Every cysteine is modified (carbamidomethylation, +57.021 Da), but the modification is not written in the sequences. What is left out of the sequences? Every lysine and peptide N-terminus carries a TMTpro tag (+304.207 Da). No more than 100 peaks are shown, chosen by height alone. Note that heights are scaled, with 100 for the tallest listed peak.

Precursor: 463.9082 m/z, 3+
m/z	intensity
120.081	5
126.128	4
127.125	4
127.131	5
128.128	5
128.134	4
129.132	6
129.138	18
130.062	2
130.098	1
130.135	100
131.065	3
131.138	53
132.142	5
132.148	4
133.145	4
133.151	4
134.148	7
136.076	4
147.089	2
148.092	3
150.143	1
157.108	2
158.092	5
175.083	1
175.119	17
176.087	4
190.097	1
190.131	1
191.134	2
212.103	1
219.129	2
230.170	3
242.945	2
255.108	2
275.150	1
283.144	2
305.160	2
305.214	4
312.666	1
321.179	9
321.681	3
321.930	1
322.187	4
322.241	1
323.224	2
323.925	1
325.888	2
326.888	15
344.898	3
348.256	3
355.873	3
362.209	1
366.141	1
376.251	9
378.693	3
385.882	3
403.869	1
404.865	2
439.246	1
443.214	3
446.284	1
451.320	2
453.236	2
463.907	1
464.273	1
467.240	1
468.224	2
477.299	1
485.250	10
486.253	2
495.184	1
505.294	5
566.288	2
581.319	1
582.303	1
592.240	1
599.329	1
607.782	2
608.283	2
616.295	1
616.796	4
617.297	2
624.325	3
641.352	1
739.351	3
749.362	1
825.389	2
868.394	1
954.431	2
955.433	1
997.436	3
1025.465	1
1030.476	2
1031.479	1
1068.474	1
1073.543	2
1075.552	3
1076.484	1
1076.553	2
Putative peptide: AEEDRYFR, probability 99%
Modified residues: only the fixed ones
Molecular formula: C55[13C]7H93N15[15N]2O19
Bonds covered: 7 of 7
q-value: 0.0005
Residues the ladder does not order: none
Ions assigned: tag reporter (130.135); tag reporter (131.138); tag reporter (129.138); y1 (175.119); y3 (485.250); y4^2 (321.179); b1 (376.251); tag reporter (134.148); tag reporter (129.132); b2 (505.294); tag reporter (132.142); tag reporter (128.128); Imm-F (120.081); tag reporter (127.131); y1-NH3 (158.092); tag reporter (128.134); tag reporter (133.151); tag reporter (133.145); Imm-Y (136.076); y2 (322.187); whole tag (305.214); tag reporter (127.125); tag reporter (132.148); tag reporter (126.128); y4^2 isotope (321.681); y4-NH3 (624.325); y6^2 (443.214); a1 (348.256); y7-NH3 (997.436); y5^2 (378.693); y5-NH3 (739.351); y3 isotope (486.253); y1-H2O (157.108); y2-NH3 (305.160); y3-NH3 (468.224); b5^2 (453.236); y6-NH3 (868.394); b4 (749.362); y4 (641.352); y3-H2O (467.240); y4-NH3^2 (312.666); a2 (477.299); precursor^3 (463.907)

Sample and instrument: The sample under study is from Rattus norvegicus. Experimental condition: material: whole brain. Proteins were proteolysed with trypsin. Fragmentation was carried out by HCD, with Orbitrap Fusion as the instrument.